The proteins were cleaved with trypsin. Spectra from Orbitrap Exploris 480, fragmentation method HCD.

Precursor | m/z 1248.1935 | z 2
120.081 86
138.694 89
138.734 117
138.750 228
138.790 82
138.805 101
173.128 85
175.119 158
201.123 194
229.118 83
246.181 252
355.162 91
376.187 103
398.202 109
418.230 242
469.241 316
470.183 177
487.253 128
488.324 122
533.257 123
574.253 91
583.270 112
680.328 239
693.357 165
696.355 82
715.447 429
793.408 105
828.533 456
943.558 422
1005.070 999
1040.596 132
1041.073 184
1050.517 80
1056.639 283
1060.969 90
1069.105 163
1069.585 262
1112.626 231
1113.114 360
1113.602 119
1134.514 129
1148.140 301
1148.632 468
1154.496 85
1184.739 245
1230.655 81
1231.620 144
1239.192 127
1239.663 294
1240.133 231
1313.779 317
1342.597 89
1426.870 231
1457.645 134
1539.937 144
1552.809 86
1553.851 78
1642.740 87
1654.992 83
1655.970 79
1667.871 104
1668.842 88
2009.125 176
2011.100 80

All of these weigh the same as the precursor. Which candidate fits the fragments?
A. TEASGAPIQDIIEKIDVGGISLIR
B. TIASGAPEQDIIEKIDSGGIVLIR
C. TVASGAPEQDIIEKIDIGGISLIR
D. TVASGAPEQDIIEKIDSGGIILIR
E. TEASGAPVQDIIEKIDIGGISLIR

The answer is C. Compare the matched b and y ions: 3 for A, 1 for B, 21 for C, 19 for D and 13 for E.

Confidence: very strong
Annotated peaks: 175.119 y1 | 488.324 y4 | 715.447 y7 | 828.533 y8 | 943.558 y9 | 1056.639 y10 | 1184.739 y11 | 1313.779 y12 | 1426.870 y13 | 1539.937 y14 | 1654.992 y15 | 2009.125 y18 | 1005.070 y18^2 | 1040.596 y19^2 | 1069.105 y20^2 | 1112.626 y21^2 | 1148.140 y22^2 | 201.123 b2 | 487.253 b6 | 1552.809 b15 | 1667.871 b16 | 398.202 b5-H2O | 469.241 b6-H2O | 173.128 a2 | 1239.192 precursor-H2O^2 | 1239.663 precursor-NH3^2 | 355.162 int PEQ | 583.270 int PEQDI | 696.355 int PEQDII | 1148.632 y22^2 isotope
Apparently also in the isolation window: DIFSEFDGKDYEQEIFDGDVK (2+), giving 229.118 b2 | 246.181 y2 | 376.187 b3 | 418.230 y4 | 533.257 y5 | 680.328 y6 | 793.408 y7 | 1050.517 y9 | 1154.496 b10 | 1457.645 y12